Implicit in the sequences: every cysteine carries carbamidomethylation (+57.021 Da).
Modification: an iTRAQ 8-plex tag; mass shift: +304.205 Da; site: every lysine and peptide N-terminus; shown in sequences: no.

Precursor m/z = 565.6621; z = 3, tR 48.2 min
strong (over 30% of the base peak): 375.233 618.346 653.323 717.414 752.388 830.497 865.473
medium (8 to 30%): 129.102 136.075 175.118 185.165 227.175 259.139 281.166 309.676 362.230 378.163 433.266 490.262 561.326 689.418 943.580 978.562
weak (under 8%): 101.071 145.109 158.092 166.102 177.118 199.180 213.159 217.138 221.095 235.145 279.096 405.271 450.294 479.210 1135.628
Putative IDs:
1. GAQGVILVYDVTR, probability 99%
Precursor mass error: -1.5 ppm
Share of listed intensity explained: 89%
Bonds covered: 11 of 12
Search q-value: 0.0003
Measured neutral mass: 1693.964 Da
Annotation:
175.118 → y1 +R
375.233 → y3 +VT
490.262 → y4 +D
653.323 → y5 +Y
752.388 → y6 +V
865.473 → y7 +L
978.562 → y8 +I
362.230 → b1 +G
433.266 → b2 +A
561.326 → b3 +Q
618.346 → b4 +G
717.414 → b5 +V
830.497 → b6 +I
943.580 → b7 +L
158.092 → y1-NH3
259.139 → y2-NH3
405.271 → a2
689.418 → a5
185.165 → internal VI-CO
199.180 → internal IL-CO
213.159 → internal VI
227.175 → internal IL
279.096 → internal YD
378.163 → internal VYD
479.210 → internal YDVT
101.071 → immonium Q
136.075 → immonium Y

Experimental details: Digestion enzyme: trypsin. Spectra were acquired on Q Exactive.